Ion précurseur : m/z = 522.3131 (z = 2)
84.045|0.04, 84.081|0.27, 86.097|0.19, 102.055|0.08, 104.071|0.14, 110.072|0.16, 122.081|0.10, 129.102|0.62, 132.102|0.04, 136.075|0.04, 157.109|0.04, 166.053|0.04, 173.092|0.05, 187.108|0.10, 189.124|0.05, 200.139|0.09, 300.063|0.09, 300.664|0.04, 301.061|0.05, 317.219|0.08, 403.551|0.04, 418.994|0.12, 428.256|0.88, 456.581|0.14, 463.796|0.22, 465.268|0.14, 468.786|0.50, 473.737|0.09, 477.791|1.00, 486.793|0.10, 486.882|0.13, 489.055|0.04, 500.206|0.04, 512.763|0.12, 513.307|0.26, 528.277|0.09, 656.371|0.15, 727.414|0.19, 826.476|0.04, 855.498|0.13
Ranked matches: {"RELEKAKVA": "98%"}
Molecular formula: C45H82N14O14; Precursor mass error: -1.8 ppm; Matched intensity: 60%; Cleavages seen: 5 of 8; From protein: Laminin subunit gamma-1 (LAMC1, P11047); Protein positions: 1150-1158; Organism: Homo sapiens; Measured neutral mass: 1042.612 Da; Stretches of unproven order: R1-E4
Identified fragments:
| m/z | ion |
|---|---|
| 84.045 | imm. E-H2O |
| 84.081 | imm. K-NH3 |
| 86.097 | imm. L/I |
| 102.055 | imm. E |
| 189.124 | y2 |
| 200.139 | KA internal |
| 317.219 | y3 |
| 428.256 | b7++ |
| 468.786 | b8-H2O++ |
| 477.791 | b8++ |
| 513.307 | precursor-H2O++ |
| 528.277 | b4 |
| 656.371 | b5 |
| 727.414 | b6 |
| 855.498 | b7 |

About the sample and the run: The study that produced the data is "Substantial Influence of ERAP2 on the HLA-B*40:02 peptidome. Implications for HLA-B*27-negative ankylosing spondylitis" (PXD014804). Sample: Homo sapiens. Experimental condition: strain: HMy2.C1R transfected with HLA-B*40:02; material: B lymphoblastoid cells; extract: HLA class I-bound peptides (W6/32 immunoaffinity, acid elution). Protease: none. Note that the data were acquired on Q Exactive with HCD fragmentation.